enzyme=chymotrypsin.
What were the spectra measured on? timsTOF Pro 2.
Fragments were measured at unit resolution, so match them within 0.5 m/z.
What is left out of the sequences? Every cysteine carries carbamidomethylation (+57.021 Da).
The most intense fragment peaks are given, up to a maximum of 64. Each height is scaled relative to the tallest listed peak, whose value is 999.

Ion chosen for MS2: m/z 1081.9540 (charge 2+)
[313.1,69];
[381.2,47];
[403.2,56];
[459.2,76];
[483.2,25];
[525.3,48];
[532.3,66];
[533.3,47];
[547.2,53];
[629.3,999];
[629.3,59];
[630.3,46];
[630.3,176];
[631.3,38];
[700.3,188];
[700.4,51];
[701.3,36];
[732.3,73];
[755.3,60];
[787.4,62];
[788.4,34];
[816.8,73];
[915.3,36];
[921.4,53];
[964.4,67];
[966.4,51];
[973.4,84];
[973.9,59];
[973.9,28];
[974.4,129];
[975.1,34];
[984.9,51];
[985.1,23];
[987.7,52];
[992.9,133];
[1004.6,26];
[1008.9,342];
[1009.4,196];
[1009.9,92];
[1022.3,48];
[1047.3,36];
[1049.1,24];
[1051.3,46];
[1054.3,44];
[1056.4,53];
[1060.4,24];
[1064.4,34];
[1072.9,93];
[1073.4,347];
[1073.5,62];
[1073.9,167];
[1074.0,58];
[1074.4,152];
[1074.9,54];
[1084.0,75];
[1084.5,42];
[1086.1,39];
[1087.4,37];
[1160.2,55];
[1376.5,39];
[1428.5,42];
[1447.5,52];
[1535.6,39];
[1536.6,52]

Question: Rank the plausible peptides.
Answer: QNSESGEKNEGSESAPEGQAQ - very strong

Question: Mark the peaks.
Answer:
* 313.1 = b3-NH3
* 403.2 = y4
* 459.2 = b4
* 532.3 = y5
* 629.3 = y6
* 700.3 = y7
* 732.3 = b7
* 787.4 = y8
* 788.4 = y8 iso1
* 973.4 = b19 2+
* 974.4 = b9
* 1008.9 = b20 2+ or y20-H2O 2+
* 1060.4 = y11
* 1073.4 = precursor-H2O 2+
* 1073.9 = precursor-NH3 2+
* 1376.5 = b13

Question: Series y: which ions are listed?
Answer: y4, y5, y6, y7, y8 and y11.

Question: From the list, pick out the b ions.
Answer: b4, b7, b9, b13 and b19.